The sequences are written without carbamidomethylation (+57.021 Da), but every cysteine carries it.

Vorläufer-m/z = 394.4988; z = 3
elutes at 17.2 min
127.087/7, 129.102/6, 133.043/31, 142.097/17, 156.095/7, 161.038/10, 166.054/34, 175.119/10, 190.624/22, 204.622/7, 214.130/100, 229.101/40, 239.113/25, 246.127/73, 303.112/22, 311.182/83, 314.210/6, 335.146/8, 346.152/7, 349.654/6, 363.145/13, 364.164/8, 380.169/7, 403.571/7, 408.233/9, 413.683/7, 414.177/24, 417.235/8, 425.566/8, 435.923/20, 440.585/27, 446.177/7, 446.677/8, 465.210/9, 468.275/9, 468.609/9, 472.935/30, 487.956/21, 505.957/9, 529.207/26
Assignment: CLQNHPEHM[Oxidation]
Chance of being right: 90%
Calculated mass: 1180.4754 Da | Precursor mass error: -0.7 ppm | Share of listed intensity explained: 33% | Bond coverage: 3 of 8 | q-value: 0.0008 | Taxon: Mus musculus | Observed mass: 1180.475 Da | Residues the ladder does not order: C1-H5, P6-E7
Explained peaks:
m/z 133.043: a1+
m/z 166.054: y1+
m/z 239.113: y2-CH4SO+
m/z 246.127: a2+
m/z 303.112: y2+
m/z 346.152: HPE-H2O internal
m/z 364.164: HPE internal
m/z 380.169: QNH internal
m/z 446.177: y7-NH3++
m/z 446.677: y7-NH3++ iso1
m/z 465.210: y4-CH4SO+
m/z 529.207: y4+

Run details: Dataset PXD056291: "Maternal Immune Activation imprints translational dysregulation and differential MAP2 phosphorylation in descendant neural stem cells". Organism: Mus musculus. Neural stem cells were derived from mouse fetuses of dams treated with Poly I:C (maternal immune stimulation) or saline. Cells were compared as undifferentiated NSCs and after 7 days of differentiation by proteomics and phosphoproteomics, to find protein and phosphorylation changes, notably in MAP proteins. The sample: material: neural stem cell line from fetal forebrain. Proteolysis: trypsin. Analysis was carried out on Q Exactive.